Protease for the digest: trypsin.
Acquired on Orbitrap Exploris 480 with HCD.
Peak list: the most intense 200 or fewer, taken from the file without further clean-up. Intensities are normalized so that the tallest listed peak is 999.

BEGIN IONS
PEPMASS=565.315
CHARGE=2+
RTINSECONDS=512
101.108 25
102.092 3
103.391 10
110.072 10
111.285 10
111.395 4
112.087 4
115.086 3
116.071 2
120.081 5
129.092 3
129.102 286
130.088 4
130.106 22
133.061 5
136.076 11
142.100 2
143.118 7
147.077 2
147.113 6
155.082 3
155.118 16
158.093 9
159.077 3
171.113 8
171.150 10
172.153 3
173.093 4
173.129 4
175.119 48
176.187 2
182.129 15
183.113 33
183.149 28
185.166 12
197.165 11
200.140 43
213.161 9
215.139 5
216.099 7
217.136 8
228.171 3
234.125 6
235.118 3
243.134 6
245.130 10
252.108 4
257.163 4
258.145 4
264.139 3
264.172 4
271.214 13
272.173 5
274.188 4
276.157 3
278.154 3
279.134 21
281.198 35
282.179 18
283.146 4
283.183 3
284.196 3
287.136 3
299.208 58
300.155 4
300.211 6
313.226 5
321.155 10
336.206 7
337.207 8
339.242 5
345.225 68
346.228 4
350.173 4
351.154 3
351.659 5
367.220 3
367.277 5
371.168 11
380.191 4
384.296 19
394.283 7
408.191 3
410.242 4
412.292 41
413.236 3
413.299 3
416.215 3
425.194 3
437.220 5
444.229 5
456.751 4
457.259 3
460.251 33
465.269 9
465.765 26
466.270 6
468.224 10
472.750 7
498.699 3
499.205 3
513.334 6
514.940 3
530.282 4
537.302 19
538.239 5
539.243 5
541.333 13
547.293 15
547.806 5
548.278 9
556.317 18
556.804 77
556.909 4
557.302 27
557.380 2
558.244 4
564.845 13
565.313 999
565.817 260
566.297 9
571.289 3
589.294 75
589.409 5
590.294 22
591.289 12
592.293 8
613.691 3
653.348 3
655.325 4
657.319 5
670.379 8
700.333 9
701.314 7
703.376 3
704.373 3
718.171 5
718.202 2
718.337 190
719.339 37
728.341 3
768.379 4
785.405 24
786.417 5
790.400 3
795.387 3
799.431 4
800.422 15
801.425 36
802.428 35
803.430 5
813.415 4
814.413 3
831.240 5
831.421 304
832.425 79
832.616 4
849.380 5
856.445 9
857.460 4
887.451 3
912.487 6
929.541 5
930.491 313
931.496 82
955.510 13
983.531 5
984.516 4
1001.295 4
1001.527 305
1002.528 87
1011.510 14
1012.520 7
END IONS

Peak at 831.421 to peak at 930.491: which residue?
gap=99.070; residue=valine (V); residue mass=99.068

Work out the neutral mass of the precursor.
1128.615 Da, obtained as 2 × (m/z − 1.00728).

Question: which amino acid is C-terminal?
It is arginine (R).

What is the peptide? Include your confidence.
KAVLEEDAVR, 99%

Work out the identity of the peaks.
101.108 (a(1)), 112.087 (Imm-R-NH3), 143.118 (int AV-CO), 158.093 (y(1)-NH3), 171.113 (int AV), 175.119 (y(1)), 182.129 (b(2)-H2O), 183.113 (b(2)-NH3), 185.166 (int VL-CO), 200.140 (b(2)), 213.161 (int VL), 215.139 (int LE-CO), 243.134 (int LE), 257.163 (y(2)-NH3), 271.214 (a(3)), 274.188 (y(2)), 281.198 (b(3)-H2O), 282.179 (b(3)-NH3), 283.183 (b(3)-NH3 isotope), 284.196 (int AVL), 299.208 (b(3)), 300.211 (b(3) isotope), 345.225 (y(3)), 346.228 (y(3) isotope), 384.296 (a(4)), 394.283 (b(4)-H2O), 412.292 (b(4)), 413.299 (b(4) isotope), 416.215 (y(7)^2+), 460.251 (y(4)), 541.333 (b(5)), 556.804 (precursor-NH3^2+), 557.302 (precursor-NH3^2+ isotope), 565.313 (precursor^2+), 565.817 (precursor^2+ isotope), 571.289 (y(5)-H2O), 589.294 (y(5)), 590.294 (y(5) isotope), 653.348 (b(6)-NH3), 670.379 (b(6)), 700.333 (y(6)-H2O), 701.314 (y(6)-NH3), 718.337 (y(6)), 719.339 (y(6) isotope), 768.379 (b(7)-NH3), 785.405 (b(7)), 813.415 (y(7)-H2O), 814.413 (y(7)-H2O isotope), 831.421 (y(7)), 832.425 (y(7) isotope), 856.445 (b(8)), 912.487 (y(8)-H2O), 930.491 (y(8)), 931.496 (y(8) isotope), 955.510 (b(9)), 1001.527 (y(9)), 1002.528 (y(9) isotope)

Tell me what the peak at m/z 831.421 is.
m/z 831.421, ion y(7), the last 7 residues (LEEDAVR), charge 1+.